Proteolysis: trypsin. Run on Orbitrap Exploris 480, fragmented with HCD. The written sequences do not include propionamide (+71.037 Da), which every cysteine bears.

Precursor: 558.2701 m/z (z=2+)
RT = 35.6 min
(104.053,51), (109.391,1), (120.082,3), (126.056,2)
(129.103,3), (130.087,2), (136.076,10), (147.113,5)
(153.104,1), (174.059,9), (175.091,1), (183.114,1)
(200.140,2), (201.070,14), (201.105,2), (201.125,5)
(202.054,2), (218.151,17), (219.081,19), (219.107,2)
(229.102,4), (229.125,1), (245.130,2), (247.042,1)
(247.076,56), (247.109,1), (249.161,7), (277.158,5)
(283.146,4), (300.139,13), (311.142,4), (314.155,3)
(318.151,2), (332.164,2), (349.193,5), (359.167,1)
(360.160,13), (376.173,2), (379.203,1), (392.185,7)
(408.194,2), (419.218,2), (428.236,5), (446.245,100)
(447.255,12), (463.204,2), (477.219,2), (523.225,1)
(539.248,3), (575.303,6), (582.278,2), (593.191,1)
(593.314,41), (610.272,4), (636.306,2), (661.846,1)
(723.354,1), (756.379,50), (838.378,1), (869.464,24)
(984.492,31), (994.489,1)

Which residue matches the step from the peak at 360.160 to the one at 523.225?
Taking the difference yields 163.065, in agreement with tyrosine (Y), residue mass 163.063.

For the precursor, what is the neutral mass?
Take the m/z, subtract 1.00728, multiply what remains by 2, and you get 1114.526 Da.

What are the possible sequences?
MDIYFPMAK, secure

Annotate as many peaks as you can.
104.053: imm(M), 120.082: imm(F), 129.103: y_1-H2O, 130.087: y_1-NH3, 136.076: imm(Y), 147.113: y_1, 200.140: y_2-H2O, 201.105: internal PM-CO, 201.125: y_2-NH3, 218.151: y_2, 219.081: a_2, 229.102: internal PM, 245.130: internal FP, 247.076: b_2, 249.161: internal IY-CO, 277.158: internal IY, 283.146: internal YF-CO, 300.139: internal PMA, 311.142: internal YF, 332.164: a_3, 349.193: y_3, 360.160: b_3, 376.173: internal FPM, 392.185: internal DIY, 408.194: internal YFP, 428.236: y_4-H2O, 446.245: y_4, 523.225: b_4, 593.314: y_5, 756.379: y_6, 869.464: y_7, 984.492: y_8

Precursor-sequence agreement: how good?
The mass error is +5.8 ppm, as the calculated m/z is 558.2668.

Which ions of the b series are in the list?
b2, b3 and b4.